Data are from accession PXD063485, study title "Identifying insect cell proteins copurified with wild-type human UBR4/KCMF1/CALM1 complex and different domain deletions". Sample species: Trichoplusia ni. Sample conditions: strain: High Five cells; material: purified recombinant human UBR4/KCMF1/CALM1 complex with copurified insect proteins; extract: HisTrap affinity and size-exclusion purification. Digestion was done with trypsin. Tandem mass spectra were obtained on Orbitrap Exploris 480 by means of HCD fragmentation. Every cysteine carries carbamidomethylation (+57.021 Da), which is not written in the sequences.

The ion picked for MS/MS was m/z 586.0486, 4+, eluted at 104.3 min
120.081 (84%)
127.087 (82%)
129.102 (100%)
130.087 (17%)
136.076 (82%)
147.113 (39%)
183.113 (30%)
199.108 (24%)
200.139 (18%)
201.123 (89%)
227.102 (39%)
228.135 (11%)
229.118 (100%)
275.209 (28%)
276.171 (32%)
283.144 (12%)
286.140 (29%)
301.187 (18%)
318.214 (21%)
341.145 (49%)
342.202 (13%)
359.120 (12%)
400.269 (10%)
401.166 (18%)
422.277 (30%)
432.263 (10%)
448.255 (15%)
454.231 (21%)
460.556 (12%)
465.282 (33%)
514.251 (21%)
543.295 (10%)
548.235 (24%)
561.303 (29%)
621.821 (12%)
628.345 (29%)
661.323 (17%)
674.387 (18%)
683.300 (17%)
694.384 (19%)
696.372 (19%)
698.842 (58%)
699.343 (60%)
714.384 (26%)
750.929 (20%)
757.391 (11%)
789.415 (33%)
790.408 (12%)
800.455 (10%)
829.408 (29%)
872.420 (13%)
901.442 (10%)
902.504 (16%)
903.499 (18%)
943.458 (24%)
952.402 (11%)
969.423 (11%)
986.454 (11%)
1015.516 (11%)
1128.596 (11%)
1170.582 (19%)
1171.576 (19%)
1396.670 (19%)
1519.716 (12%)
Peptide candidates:
1) IDLGDFKLPENLNDEYFK(+43.01)K (prob. 90%)
Precursor error: +0.6 ppm; Bonds covered: 15 of 18; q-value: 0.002; Protein match: Large ribosomal subunit protein eL6 (LOC113503104, A0A7E5WJ27); Residues: 178-196
Marked peaks: y1 147.113; y2 318.214; y3 465.282; y4 628.345; y5 757.391; y6 872.420; y7 986.454; b2 229.118; b3 342.202; b5 514.251; b6 661.323; b7 789.415; b8 902.504; b10 1128.596; b11++ 621.821; y1-H2O 129.102; y1-NH3 130.087; y2-NH3 301.187; y3-NH3 448.255; y7-NH3 969.423; a2 201.123; internal DLG 286.140; internal PEN 341.145; internal NDE 359.120; internal DLGD 401.166; internal LPEN 454.231; internal PENLND 683.300; imm F 120.081; imm Y 136.076; b8 iso1 903.499